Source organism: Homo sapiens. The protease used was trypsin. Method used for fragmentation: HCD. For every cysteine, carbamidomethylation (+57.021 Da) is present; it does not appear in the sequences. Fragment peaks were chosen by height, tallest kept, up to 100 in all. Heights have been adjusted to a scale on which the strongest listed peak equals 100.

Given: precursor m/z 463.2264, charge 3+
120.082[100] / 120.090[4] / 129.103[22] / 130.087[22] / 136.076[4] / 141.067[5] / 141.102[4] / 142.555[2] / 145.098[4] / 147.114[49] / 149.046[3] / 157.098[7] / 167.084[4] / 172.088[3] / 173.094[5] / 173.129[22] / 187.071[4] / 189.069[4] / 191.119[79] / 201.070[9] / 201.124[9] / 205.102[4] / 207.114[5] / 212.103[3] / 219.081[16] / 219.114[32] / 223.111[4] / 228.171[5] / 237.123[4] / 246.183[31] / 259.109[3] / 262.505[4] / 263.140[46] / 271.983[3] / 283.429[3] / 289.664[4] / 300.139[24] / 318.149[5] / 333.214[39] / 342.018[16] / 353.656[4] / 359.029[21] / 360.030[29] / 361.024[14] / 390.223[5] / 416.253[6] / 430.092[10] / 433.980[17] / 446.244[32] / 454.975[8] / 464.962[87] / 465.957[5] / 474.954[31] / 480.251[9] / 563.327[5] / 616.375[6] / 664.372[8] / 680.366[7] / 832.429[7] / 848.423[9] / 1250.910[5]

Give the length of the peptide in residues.
The peptide is 13 residues long.

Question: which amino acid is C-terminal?
Lysine, K.

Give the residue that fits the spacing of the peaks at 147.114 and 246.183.
Gap 99.069: valine (V), residue mass 99.068.

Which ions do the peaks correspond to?
y1 147.114, y2 246.183, y3 333.214, y5 563.327, y6 664.372, b2 219.114, y1-18 129.103, y1-17 130.087, y2-18 228.171, y4-18 446.244, y8-18 832.429, a2 191.119, internal AT-28 145.098, internal AT 173.094, internal TV-28 173.129, internal GE 187.071, internal MS-18 201.070, internal TV 201.124, internal MS 219.081, internal VMS-18 300.139, internal VMS 318.149, imm F 120.082

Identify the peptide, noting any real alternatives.
- AFATM[Oxidation]GETVMSVK (prob. 0.85)
- AFATMGETVM[Oxidation]SVK (prob. 0.15)

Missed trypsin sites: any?
Count: 0.

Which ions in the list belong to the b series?
b2.

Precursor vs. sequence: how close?
Calc. m/z 463.2247, error +3.6 ppm.